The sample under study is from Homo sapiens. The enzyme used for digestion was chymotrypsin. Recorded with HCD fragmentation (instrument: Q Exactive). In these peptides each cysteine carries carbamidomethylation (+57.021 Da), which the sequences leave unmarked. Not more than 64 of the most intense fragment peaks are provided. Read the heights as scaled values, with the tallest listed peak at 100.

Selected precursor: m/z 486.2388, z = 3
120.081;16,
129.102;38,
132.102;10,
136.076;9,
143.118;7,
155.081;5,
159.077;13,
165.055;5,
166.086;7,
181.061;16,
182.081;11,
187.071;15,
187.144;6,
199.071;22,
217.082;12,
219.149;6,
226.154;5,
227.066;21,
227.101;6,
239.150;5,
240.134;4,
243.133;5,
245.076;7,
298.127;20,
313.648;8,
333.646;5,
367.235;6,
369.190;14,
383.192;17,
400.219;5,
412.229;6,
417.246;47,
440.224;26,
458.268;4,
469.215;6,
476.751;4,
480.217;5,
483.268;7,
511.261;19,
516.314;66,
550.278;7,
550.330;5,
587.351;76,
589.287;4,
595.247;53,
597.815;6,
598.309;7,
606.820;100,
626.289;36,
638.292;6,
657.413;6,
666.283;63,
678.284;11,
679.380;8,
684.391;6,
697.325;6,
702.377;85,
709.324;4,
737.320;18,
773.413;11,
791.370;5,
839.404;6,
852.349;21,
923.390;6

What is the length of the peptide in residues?
Length: 13 residues.

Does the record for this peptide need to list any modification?
No modifications to list.

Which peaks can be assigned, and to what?
y1 = 132.102, internal DA-CO = 159.077, internal DA = 187.071, a2 = 217.082, b2-H2O = 227.066, y2-H2O = 243.133, b2 = 245.076, b5-H2O(2+) = 298.127, b6-H2O(2+) = 333.646, internal DPR = 369.190, y3-NH3 = 400.219, y3 = 417.246, internal PRDA = 440.224, b4-H2O = 480.217, internal PRDAA = 511.261, y4 = 516.314, y5 = 587.351, b5-H2O = 595.247, y11-H2O(2+) = 597.815, y11-NH3(2+) = 598.309, y11(2+) = 606.820, internal PRDAAD = 626.289, b6-H2O = 666.283, y6 = 702.377, b7-H2O = 737.320, y7 = 773.413, b8-H2O = 852.349, b9-H2O = 923.390

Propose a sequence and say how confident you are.
EDPRDAADAVREL
Probability: 99%

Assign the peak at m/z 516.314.
m/z 516.314, ion y4, the last 4 residues (VREL), charge 1+.

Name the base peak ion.
At m/z 606.820 the ion is y11(2+), which denotes the last 11 residues (PRDAADAVREL), charge 2+.